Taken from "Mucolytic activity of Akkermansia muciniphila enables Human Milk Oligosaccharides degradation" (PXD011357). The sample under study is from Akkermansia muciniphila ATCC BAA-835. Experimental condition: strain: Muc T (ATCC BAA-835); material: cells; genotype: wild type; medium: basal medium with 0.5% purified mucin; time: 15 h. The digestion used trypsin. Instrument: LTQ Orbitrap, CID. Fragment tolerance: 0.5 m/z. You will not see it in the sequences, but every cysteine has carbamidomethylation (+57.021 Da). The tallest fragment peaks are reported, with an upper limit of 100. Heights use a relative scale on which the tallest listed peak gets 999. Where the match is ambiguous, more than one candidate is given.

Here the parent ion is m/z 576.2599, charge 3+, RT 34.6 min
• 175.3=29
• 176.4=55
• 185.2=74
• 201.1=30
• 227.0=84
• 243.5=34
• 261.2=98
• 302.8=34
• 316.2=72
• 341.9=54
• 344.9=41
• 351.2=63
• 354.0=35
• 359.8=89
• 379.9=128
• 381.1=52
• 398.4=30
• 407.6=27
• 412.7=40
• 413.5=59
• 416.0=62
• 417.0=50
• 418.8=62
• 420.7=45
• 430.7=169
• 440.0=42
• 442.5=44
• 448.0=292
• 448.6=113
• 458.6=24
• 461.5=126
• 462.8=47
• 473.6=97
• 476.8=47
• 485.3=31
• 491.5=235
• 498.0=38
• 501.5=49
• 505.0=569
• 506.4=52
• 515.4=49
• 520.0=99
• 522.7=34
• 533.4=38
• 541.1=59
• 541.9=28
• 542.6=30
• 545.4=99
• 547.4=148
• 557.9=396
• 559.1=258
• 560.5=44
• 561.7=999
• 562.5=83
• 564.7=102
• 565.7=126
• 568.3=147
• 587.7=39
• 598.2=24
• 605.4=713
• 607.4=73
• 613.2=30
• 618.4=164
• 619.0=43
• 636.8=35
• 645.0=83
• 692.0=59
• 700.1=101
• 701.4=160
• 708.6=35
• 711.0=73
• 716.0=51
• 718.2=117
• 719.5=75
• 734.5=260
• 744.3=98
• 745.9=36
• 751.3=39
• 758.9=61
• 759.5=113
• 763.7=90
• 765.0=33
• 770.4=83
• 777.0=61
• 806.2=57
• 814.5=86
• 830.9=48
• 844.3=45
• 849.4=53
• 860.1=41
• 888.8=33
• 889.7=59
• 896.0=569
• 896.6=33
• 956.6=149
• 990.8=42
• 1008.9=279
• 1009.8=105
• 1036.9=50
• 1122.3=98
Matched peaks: 175.3: y(1) +R, 491.5: y(4) +DSN, 605.4: y(5) +N, 359.8: y(6)^2+ +I, 501.5: y(9)^2+ +LGI, 448.6: b(8)^2+, 505.0: b(9)^2+ +I, 561.7: b(10)^2+ +I, 701.4: y(6)-NH3, 814.5: y(7)-NH3
Candidate: CMSMSELGIINDSNR (0.99)
Elemental formula: C67H115N21O26S3 | Precursor mass error: +5.5 ppm | Cleavages seen: 6 of 14 | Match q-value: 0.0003 | Protein match: Phosphoglucomutase/phosphomannomutase alpha/beta/alpha domain I (Amuc_0155, B2ULV5) | Organism: Akkermansia muciniphila | Neutral mass: 1725.758 Da | Order not fixed by the main ion series: C1-E6, L7-G8, D12-N14